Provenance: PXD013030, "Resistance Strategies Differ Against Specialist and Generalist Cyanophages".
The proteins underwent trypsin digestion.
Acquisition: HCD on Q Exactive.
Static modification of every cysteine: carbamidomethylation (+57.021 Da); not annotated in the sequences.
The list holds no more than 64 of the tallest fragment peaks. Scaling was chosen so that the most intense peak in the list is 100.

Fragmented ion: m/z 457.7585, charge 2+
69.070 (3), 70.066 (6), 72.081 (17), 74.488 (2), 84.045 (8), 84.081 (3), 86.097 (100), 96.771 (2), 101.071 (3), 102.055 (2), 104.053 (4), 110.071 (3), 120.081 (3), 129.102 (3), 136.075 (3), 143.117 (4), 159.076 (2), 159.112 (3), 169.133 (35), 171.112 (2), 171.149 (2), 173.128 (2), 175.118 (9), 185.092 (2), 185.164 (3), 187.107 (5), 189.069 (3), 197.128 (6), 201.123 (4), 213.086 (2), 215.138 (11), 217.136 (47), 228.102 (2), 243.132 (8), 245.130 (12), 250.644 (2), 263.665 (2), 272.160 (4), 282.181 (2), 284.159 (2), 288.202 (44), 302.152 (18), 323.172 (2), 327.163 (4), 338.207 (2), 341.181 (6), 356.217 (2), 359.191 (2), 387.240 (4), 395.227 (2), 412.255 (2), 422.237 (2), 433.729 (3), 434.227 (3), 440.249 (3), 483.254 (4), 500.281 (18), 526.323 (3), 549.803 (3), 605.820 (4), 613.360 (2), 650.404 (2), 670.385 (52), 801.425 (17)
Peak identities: 175.118: y1 +R, 288.202: y2 +L, 500.281: y4 +PD, 250.644: y4²⁺, 613.360: y5 +L, 670.385: y6 +G, 801.425: y7 +M, 245.130: b2 +IM, 302.152: b3 +G, 483.254: y4-NH3, 217.136: a2, 143.117: int(GL-CO), 171.112: int(GL), 185.092: int(PD-CO), 189.069: int(MG), 213.086: int(PD), 70.066: immonium P, 86.097: immonium L/I, 104.053: immonium M
Candidates:
1) IMGLPDLR (99%)
Modifications: none
Calculated monoisotopic mass: 913.5055 Da
Mass error: -3.4 ppm
Explained intensity: 64%
Cleavages seen: 6 of 7
Precursor neutral mass: 913.502 Da
Residues the ladder does not order: P5-D6